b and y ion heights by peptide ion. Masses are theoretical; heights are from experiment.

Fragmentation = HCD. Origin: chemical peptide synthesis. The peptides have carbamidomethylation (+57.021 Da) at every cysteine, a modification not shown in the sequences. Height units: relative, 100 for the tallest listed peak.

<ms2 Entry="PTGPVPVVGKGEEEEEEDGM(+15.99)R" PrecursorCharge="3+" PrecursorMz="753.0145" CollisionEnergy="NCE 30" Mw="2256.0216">
<productMz>1325.480 1080.492 1029.968 1001.457 903.397 882.420 881.331 805.336 755.802 648.372 623.245 452.250 379.176 256.129 199.108 175.119</productMz>
<abundance>14 24 46 10 100 21 8 18 8 7 8 28 14 15 23 7</abundance>
<ion>"y11" "y20 2+" "y19 2+" "y18 2+" "y16 2+" "b17 2+" "y7" "y14 2+" "y13 2+" "b7" "y5" "b5" "y3" "b3" "b2" "y1"</ion>
</ms2>

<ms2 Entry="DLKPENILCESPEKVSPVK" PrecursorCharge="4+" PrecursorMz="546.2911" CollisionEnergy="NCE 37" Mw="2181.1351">
<productMz>1259.630 1099.599 970.557 923.520 883.525 810.436 786.472 743.403 697.352 686.861 679.350 657.429 652.015 646.328 630.319 583.309 550.303 529.334 485.782 458.243 442.266 430.266 420.548 357.213 349.179 343.234 329.218 246.181 229.118 147.113</productMz>
<abundance>5 23 54 2 71 43 12 3 100 37 8 22 2 2 99 29 11 21 32 2 25 45 2 10 7 43 2 9 19 62</abundance>
<ion>"y11" "y10" "y9" "b8" "y8" "b7" "y7" "y13 2+" "b6" "y12 2+" "b18 3+" "y6" "y17 3+" "b17 3+" "y11 2+" "b5" "y10 2+" "y5" "y9 2+" "y12 3+" "y8 2+" "y4" "y11 3+" "b3" "b6 2+" "y3" "y6 2+" "y2" "b2" "y1"</ion>
</ms2>

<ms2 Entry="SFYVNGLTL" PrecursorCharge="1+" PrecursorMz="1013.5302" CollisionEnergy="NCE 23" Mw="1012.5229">
<productMz>882.436 781.388 779.430 668.304 616.366 611.282 517.298 497.239 398.171</productMz>
<abundance>74 100 37 52 35 28 32 35 64</abundance>
<ion>"b8" "b7" "y7" "b6" "y6" "b5" "y5" "b4" "b3"</ion>
</ms2>

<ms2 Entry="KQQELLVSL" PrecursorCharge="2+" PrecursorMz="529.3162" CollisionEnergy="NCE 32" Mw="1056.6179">
<productMz>926.531 839.499 740.430 627.346 514.262 463.769 385.219 370.719 318.202 314.177 257.161 219.134 132.102</productMz>
<abundance>6 38 69 39 13 1 4 3 5 3 4 100 38</abundance>
<ion>"b8" "b7" "b6" "b5" "b4" "b8 2+" "b3" "b6 2+" "y3" "b5 2+" "b2" "y2" "y1"</ion>
</ms2>

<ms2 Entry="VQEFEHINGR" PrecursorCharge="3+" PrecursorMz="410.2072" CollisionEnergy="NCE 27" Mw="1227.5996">
<productMz>1001.480 872.437 770.347 725.369 633.288 596.326 565.273 504.245 501.244 459.267 436.722 385.677 363.188 346.183 298.667 232.140 230.137 228.134 175.119</productMz>
<abundance>2 24 2 35 1 67 41 1 100 86 55 2 24 77 75 14 1 33 11</abundance>
<ion>"y8" "y7" "b6" "y6" "b5" "y5" "y9 2+" "b4" "y8 2+" "y4" "y7 2+" "b6 2+" "y6 2+" "y3" "y5 2+" "y2" "y4 2+" "b2" "y1"</ion>
</ms2>

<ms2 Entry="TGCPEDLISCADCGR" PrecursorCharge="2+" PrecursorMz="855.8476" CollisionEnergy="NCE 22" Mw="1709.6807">
<productMz>1392.588 1319.524 1204.497 1166.493 1051.466 973.430 938.382 886.398 825.298 805.324 776.813 773.313 738.266 696.798 660.229 578.235 545.202 507.198 392.171 319.107 232.140 175.119</productMz>
<abundance>75 4 4 14 17 9 41 47 100 7 55 20 23 99 11 12 7 10 9 42 3 3</abundance>
<ion>"y12" "b12" "b11" "y10" "y9" "b9" "y8" "b8" "y7" "y14 2+" "y13 2+" "b7" "y6" "y12 2+" "b6" "y5" "b5" "y4" "y3" "b3" "y2" "y1"</ion>
</ms2>

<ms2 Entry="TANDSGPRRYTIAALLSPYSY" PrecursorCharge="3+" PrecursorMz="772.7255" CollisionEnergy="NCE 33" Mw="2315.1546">
<productMz>1072.542 1068.048 1024.532 1015.521 943.000 894.474 885.981 850.958 837.454 794.416 737.873 729.345 702.355 666.836 616.261 529.229 432.177 269.113 182.081 173.092</productMz>
<abundance>2 10 42 2 7 100 42 39 9 43 24 5 5 1 3 15 3 42 39 3</abundance>
<ion>"y19 2+" "b20 2+" "b19 2+" "y18 2+" "b18 2+" "b17 2+" "y15 2+" "b16 2+" "y14 2+" "b15 2+" "b14 2+" "y6" "b13 2+" "b12 2+" "y5" "y4" "y3" "y2" "y1" "b2"</ion>
</ms2>

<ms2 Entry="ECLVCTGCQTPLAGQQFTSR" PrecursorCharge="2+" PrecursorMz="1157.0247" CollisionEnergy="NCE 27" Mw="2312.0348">
<productMz>1910.885 1811.816 1803.782 1675.724 1651.786 1550.738 1547.665 1493.717 1490.644 1419.607 1333.686 1209.470 1205.627 1108.422 1104.580 1092.503 1012.488 1007.527 980.363 955.946 906.412 894.443 826.396 823.406 820.333 775.873 766.384 763.311 662.264 638.326 510.267 502.233 403.165 363.199 290.081 262.151 175.119</productMz>
<abundance>4 26 1 2 17 23 1 9 4 3 12 16 27 6 100 1 3 3 3 4 9 29 1 46 3 1 6 5 6 15 14 14 30 13 12 9 5</abundance>
<ion>"y17" "y16" "b16" "b15" "y15" "y14" "b14" "y13" "b13" "b12" "y12" "b10" "y11" "b9" "y10" "y19 2+" "y18 2+" "y9" "b8" "y17 2+" "y16 2+" "y8" "y15 2+" "y7" "b7" "y14 2+" "y6" "b6" "b5" "y5" "y4" "b4" "b3" "y3" "b2" "y2" "y1"</ion>
</ms2>

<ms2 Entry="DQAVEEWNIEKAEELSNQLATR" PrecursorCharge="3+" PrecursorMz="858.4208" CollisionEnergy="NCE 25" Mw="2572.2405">
<productMz>1231.628 1165.585 1160.591 1149.548 1130.066 1085.490 1080.532 1031.548 1016.011 951.489 902.505 858.450 836.378 801.428 789.421 744.886 702.389 680.365 672.284 671.817 588.346 543.241 460.288 451.756 414.198 347.204 315.130 276.167 244.093 175.119</productMz>
<abundance>7 16 6 5 12 3 22 10 7 10 11 100 8 9 29 6 14 6 5 3 7 5 7 3 16 13 51 7 51 6</abundance>
<ion>"y11" "y20 2+" "y10" "b20 2+" "y19 2+" "b9" "y18 2+" "y9" "y17 2+" "y16 2+" "y8" "y15 2+" "b14 2+" "y14 2+" "y7" "y13 2+" "y6" "y12 2+" "b6" "b11 2+" "y5" "b5" "y4" "y8 2+" "b4" "y3" "b3" "y2" "b2" "y1"</ion>
</ms2>

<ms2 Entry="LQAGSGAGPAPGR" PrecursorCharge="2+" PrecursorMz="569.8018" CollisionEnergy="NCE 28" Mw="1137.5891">
<productMz>897.454 826.417 810.410 769.395 682.363 642.321 625.342 585.299 554.305 514.262 513.260 497.283 457.241 449.230 370.208 329.193 313.187 242.150 232.140 175.119</productMz>
<abundance>100 36 4 12 19 4 9 3 26 2 10 10 3 7 3 23 15 66 3 7</abundance>
<ion>"y11" "y10" "b10" "y9" "y8" "b8" "y7" "b7" "y6" "b6" "y12 2+" "y5" "b5" "y11 2+" "b4" "y3" "b3" "b2" "y2" "y1"</ion>
</ms2>